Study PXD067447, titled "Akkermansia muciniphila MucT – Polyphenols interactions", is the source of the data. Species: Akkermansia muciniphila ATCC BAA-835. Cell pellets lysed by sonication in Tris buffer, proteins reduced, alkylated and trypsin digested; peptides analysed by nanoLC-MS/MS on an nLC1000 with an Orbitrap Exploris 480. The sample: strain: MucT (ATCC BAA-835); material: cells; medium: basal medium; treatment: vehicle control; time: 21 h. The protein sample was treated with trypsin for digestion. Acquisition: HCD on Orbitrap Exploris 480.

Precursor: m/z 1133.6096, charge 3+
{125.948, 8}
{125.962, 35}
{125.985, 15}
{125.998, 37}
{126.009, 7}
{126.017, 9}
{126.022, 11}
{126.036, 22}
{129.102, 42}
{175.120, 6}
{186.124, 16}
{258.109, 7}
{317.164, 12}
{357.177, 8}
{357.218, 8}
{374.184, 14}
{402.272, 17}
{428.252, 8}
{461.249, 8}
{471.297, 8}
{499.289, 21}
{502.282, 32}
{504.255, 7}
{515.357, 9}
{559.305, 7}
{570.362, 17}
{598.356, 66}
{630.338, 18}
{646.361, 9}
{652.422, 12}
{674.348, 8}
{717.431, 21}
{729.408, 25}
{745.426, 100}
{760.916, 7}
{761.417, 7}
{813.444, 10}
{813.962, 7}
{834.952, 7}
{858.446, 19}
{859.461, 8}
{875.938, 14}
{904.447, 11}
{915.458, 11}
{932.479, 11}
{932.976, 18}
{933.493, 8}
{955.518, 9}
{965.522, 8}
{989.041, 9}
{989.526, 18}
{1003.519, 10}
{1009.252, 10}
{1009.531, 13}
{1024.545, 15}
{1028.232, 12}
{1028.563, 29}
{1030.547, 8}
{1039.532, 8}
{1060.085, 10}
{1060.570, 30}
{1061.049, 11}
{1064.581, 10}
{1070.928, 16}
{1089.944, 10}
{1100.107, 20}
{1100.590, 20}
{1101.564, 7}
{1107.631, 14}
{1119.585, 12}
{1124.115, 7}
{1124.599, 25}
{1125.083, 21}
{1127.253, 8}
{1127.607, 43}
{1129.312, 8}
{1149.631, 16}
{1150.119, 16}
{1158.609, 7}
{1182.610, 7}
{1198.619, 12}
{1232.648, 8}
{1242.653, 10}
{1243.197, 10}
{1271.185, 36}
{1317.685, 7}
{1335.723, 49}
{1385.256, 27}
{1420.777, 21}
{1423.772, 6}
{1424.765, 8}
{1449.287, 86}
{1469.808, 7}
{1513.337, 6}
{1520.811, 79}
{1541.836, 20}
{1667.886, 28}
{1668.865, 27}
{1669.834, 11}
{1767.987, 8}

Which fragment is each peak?
y1 175.120, y4 461.249, y9 904.447, y10 1003.519, y18^2 965.522, y20^2 1064.581, y21^2 1100.107, y22^2 1149.631, y23^2 1242.653, y24^2 1271.185, y25^2 1335.723, y26^2 1385.256, y27^2 1420.777, y28^2 1449.287, y29^2 1513.337, y30^2 1541.836, b3 317.164, b4 374.184, b5 502.282, b6 559.305, b7 630.338, b8 729.408, b9 858.446, b10 915.458, b11 1101.564, b15 1469.808, b16^2 813.444, b12-18 1182.610, precursor-18^3 1127.607, int. GAVE 357.177

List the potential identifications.
  MGKGKGAVEGWVAVVRPGNILFEVGGVTESQAR (high)
Apparently also in the isolation window: KLDAAVFPGMQGGPLMHIIAAK/2 at m/z 1133.12, with y4 402.272, b4 428.252, b5 499.289, y5 515.357, b6 598.356, b7 745.426, b10 1030.547, y11 1107.631, y15 1520.811, y16 1667.886